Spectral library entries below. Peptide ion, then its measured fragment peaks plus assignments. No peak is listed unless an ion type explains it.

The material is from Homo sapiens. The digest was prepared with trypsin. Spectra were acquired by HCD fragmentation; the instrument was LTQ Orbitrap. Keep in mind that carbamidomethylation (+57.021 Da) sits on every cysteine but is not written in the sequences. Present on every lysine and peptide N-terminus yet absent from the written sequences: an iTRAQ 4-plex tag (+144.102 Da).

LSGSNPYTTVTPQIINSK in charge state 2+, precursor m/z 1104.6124
peak 136.0754 I=14.7 immonium Y; peak 226.1191 I=33.7 int. PQ; peak 291.2159 I=36.9 y_1
peak 378.2494 I=50.5 y_2; peak 402.2484 I=14.9 b_3; peak 461.2865 I=12.5 a_4
peak 471.2717 I=28.4 b_4-H2O; peak 475.2656 I=19.9 y_3-NH3; peak 489.2824 I=11.8 b_4
peak 492.2921 I=59.4 y_3; peak 575.3287 I=11.5 a_5; peak 585.3140 I=28.8 b_5-H2O
peak 603.3243 I=100.0 b_5; peak 605.3766 I=24.6 y_4; peak 700.3771 I=9.6 b_6
peak 718.4568 I=8.5 y_5; peak 863.4431 I=8.3 b_7; peak 943.5693 I=6.5 y_7
peak 944.5695 I=6.8 y_7 13C
Estimated probability: 99%

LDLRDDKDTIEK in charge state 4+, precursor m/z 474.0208
peak 145.1085 I=10.8 cleaved tag; peak 230.1983 I=2.6 a_1; peak 258.1938 I=3.9 b_1
peak 270.1927 I=2.7 int. LR; peak 291.2155 I=25.1 y_1; peak 373.2209 I=52.1 b_2
peak 379.2203 I=3.4 b_5++; peak 385.2197 I=6.4 int. DLR; peak 388.2317 I=10.0 int. DK
peak 402.2476 I=21.9 y_2-H2O; peak 420.2584 I=18.4 y_2; peak 420.5667 I=12.0 b_8+++
peak 420.9007 I=15.1 b_8+++ 13C; peak 436.7339 I=7.5 b_6++; peak 500.2470 I=19.0 int. DLRD
peak 503.2592 I=2.4 int. DDK; peak 507.6230 I=59.6 y_10+++; peak 507.9570 I=100.0 y_10+++ 13C
peak 511.3111 I=17.7 y_6++; peak 533.3426 I=6.2 y_3; peak 618.2864 I=2.7 int. DDKD
peak 634.3906 I=25.6 y_4
Estimated probability: 99%